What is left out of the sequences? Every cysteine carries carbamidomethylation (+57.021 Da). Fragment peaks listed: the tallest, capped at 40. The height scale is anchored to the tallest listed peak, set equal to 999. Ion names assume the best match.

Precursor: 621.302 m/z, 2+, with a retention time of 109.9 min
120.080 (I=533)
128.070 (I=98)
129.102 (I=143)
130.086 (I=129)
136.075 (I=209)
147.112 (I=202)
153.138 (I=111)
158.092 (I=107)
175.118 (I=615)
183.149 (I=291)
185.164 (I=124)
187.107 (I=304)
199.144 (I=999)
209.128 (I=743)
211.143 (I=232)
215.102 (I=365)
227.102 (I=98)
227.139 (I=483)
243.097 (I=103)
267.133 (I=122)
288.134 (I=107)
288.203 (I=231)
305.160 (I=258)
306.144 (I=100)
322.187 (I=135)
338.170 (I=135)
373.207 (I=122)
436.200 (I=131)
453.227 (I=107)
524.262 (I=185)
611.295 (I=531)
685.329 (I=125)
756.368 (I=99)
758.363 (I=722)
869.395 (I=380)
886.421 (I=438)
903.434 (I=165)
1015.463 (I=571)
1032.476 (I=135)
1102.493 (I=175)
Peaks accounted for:
y1: 175.12
y2: 322.19
y3: 453.23
y4: 524.26
y5: 611.30
y6: 758.36
y7: 886.42
y8: 1015.46
y9: 1102.49
b2: 227.14
y1-NH3: 158.09
y2-NH3: 305.16
y3-NH3: 436.20
y7-NH3: 869.40
b2-H2O: 209.13
b3-H2O: 338.17
a2: 199.14
FSA-H2O internal: 288.13
FSA internal: 306.14
immonium F: 120.08
Top hit: (+26.02)-ISEQFSAMFR
Est. probability: 85%
Also possible: something unlisted, 15%
Modifications: an acetaldehyde adduct on the N-terminus; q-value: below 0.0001; Source protein: Tubulin beta-6 chain (TUBB6, Q9BUF5); Species: Homo sapiens; Neutral mass: 1240.589 Da; Order not shown by the fragments: none

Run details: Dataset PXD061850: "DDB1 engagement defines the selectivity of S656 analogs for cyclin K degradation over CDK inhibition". The sample was taken from Homo sapiens. The study characterises S656, a molecular glue degrader that drives CRL4-dependent degradation of cyclin K, found in a phenotypic screen of primary acute myeloid leukemia specimens. Whole-proteome mass spectrometry compared OCI-AML5 cells treated for 5 hours with 8 µM S656 or DMSO vehicle in biological triplicate. Digestion: trypsin. Spectra were acquired by HCD fragmentation; the instrument was Q Exactive HF.